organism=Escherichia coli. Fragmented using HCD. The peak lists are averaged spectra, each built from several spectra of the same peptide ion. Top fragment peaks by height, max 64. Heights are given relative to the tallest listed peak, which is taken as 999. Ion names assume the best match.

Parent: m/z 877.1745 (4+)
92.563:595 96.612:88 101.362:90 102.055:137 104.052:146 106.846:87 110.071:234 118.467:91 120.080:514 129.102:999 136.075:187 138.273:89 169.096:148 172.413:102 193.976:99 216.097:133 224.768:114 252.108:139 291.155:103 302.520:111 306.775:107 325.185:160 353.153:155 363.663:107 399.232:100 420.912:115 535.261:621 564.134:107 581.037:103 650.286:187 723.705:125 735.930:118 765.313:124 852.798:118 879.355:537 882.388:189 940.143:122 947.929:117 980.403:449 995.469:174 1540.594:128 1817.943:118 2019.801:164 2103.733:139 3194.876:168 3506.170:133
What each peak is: 102.055 is imm. E, 104.052 is imm. M, 110.071 is imm. H, 120.080 is imm. F, 252.108 is b3, 325.185 is PAGV internal, 353.153 is b4, 535.261 is y5, 650.286 is y6, 765.313 is y7, 879.355 is y8, 882.388 is b9, 980.403 is y9, 995.469 is b10
Rank 1: GGHTEATIDLMTLAGFKPAGVLCELTNDDGTMAR
Estimated confidence: 0.90
Modified residues: none; Chemical formula: C148H241N41O51S3; Monoisotopic mass: 3504.6687 Da; Share of listed intensity explained: 42%; Backbone bonds with an ion: 9 of 33; Protein match: 3,4-dihydroxy-2-butanone 4-phosphate synthase (ribB, P0A7J0); Location: 151-184; Protein's organism: Escherichia coli; Residues the ladder does not order: G1-H3, E5-D9, M11-L25, G30-R34